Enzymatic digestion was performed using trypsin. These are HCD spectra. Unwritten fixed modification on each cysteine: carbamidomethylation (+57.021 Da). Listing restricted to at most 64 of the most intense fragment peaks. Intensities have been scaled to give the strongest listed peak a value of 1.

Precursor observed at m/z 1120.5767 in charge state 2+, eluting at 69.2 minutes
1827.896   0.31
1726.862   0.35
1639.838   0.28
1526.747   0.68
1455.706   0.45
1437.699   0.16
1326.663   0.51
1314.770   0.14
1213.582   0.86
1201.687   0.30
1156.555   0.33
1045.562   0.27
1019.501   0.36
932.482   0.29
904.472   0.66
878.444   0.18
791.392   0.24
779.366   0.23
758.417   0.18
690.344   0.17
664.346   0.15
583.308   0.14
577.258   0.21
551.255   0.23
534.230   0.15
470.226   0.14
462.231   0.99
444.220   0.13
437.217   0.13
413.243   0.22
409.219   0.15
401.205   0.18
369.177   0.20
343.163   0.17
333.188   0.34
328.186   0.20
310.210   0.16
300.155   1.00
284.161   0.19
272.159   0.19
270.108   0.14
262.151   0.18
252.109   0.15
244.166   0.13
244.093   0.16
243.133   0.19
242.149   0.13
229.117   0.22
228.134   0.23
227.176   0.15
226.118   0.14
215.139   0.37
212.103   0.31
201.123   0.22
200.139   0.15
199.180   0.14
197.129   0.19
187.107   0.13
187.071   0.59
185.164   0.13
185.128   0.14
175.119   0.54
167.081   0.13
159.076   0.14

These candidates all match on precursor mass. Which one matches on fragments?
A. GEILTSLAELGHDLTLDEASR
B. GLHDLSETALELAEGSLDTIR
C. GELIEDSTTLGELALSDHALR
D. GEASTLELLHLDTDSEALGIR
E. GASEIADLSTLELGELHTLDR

A fits best. b and y ions matched to peaks: 20 for A, 1 for B, 5 for C, 3 for D and 1 for E.

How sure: 0.99
Explained peaks: y1 = 175.119, y2 = 262.151, y3 = 333.188, y4 = 462.231, y5 = 577.258, y6 = 690.344, y7 = 791.392, y8 = 904.472, y9 = 1019.501, y10 = 1156.555, y11 = 1213.582, y12 = 1326.663, y13 = 1455.706, y14 = 1526.747, y15 = 1639.838, y16 = 1726.862, y17 = 1827.896, b2 = 187.071, b3 = 300.155, b4 = 413.243, y4-H2O = 444.220, y13-H2O = 1437.699, b6-H2O = 583.308, a2 = 159.076, a3 = 272.159, LA internal = 185.128, LT-H2O internal = 197.129, IL-CO internal = 199.180, SL internal = 201.123, LT internal = 215.139, IL internal = 227.176, DL internal = 229.117, EI internal = 243.133, SLAE internal = 401.205, ELGH internal = 437.217